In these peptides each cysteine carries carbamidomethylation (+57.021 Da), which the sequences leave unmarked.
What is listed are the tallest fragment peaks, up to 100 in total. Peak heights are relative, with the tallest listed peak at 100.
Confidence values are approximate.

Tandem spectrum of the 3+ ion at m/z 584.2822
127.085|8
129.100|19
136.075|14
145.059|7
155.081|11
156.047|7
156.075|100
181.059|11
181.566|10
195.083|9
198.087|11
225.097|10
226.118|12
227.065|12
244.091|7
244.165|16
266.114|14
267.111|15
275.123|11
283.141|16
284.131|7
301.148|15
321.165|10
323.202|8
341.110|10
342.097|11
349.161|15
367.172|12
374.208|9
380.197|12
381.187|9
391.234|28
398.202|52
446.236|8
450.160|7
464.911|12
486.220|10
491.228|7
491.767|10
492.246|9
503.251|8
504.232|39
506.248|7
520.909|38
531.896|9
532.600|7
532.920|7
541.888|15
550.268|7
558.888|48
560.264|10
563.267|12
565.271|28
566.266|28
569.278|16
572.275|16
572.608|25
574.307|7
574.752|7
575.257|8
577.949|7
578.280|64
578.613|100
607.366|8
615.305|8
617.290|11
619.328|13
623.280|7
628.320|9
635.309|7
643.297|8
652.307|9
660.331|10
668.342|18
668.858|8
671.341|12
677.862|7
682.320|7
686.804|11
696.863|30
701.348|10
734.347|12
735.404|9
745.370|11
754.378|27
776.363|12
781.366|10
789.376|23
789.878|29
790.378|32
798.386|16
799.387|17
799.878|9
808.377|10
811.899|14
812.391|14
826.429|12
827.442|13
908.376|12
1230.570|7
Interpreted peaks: {"y(1)": 156.075, "y(5)": 504.232, "y(8)": 826.429, "y(9)²⁺": 491.767, "y(12)²⁺": 668.342, "y(13)²⁺": 696.863, "y(13)³⁺": 464.911, "y(14)²⁺": 754.378, "y(14)³⁺": 503.251, "y(15)²⁺": 811.899, "b(2)": 244.091, "b(10)²⁺": 560.264, "b(13)²⁺": 701.348, "b(15)²⁺": 798.386, "y(2)-H2O": 275.123, "y(6)-NH3": 615.305, "y(14)-H2O²⁺": 745.370, "b(2)-NH3": 227.065, "b(3)-H2O": 341.110, "b(3)-NH3": 342.097, "b(8)-NH3": 908.376, "b(11)-NH3": 1230.570, "b(15)-H2O²⁺": 789.376, "b(15)-NH3²⁺": 789.878, "parent-H2O³⁺": 578.280, "parent-NH3³⁺": 578.613, "GPQ internal": 283.141, "PGGH internal": 349.161, "PKPGGH internal": 574.307, "b(15)-NH3²⁺ iso1": 790.378}
What it could be: {"QDDGPQQRPPKPGGHH": "99%"}
Molecular formula: C73H111N27O24
Calculated monoisotopic mass: 1749.8295 Da
Mass error: -2.7 ppm
Explained intensity: 43%
Bonds covered: 10 of 15
Source protein: Proline-rich protein 4 (PRR4, Q16378)
Organism: Homo sapiens
Neutral mass: 1749.825 Da
Order taken from the database: P5-Q7, P12-G13, G14-H15

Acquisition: Organism: Homo sapiens. Endogenous (native) tear fluid peptides were profiled to characterise circulating O-glycopeptides and how O-glycan proximity affects proteolytic cleavage. Tear fluid from two individual donors and one pooled sample was analysed label-free without enzymatic digestion. Experimental condition: material: tear fluid; extract: endogenous peptides (10 kDa filtrate). Protease digestion: not performed. Precursors were fragmented using HCD; instrument: Orbitrap Eclipse.